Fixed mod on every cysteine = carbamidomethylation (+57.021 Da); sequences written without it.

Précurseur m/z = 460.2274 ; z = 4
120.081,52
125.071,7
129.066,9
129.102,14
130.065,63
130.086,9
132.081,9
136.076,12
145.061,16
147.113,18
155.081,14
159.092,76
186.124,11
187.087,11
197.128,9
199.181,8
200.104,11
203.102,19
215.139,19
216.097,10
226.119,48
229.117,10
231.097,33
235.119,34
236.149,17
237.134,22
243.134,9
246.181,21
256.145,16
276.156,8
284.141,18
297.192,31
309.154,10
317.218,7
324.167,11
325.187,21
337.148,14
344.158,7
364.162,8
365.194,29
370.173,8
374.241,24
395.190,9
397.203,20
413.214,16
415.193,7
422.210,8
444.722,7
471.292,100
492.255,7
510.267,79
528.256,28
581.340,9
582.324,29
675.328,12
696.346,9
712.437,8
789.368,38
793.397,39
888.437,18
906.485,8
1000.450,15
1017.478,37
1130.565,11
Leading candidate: SGAQATWTELPWPHEK, probability 0.99
Modifications: none; Chemical formula: C84H120N22O25; Mass error: +0.5 ppm; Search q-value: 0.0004; Protein: Hemopexin (HPX, P02790); Protein positions: 387-402; Measured neutral mass: 1836.880 Da
Peaks accounted for: 510.27 is y4, 159.09 is W immonium, 793.40 is y6, 397.20 is y6²⁺, 147.11 is y1, 413.21 is y3, 145.06 is b2, 129.10 is y1-H2O, 216.10 is b3, 130.09 is y1-NH3, 696.35 is y5, 364.16 is int. PHE, 276.16 is y2, 906.49 is y7, 344.16 is b4, 492.26 is y4-H2O, 415.19 is b5

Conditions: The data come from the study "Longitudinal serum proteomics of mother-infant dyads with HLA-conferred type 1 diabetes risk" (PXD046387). The sample under study is from Homo sapiens. Serum diluted in 8 M urea, reduced (DTT), alkylated (IAA), trypsin digested, SepPak desalted; 500 ng on EASY-nLC 1200 with 40 cm C18 column, Q Exactive HF, data-dependent top-15 HCD. Conditions of this sample: material: serum; clinical group: HLA-conferred type 1 diabetes risk; time: time of delivery. Digestion was done with trypsin. Acquisition: HCD on Q Exactive HF.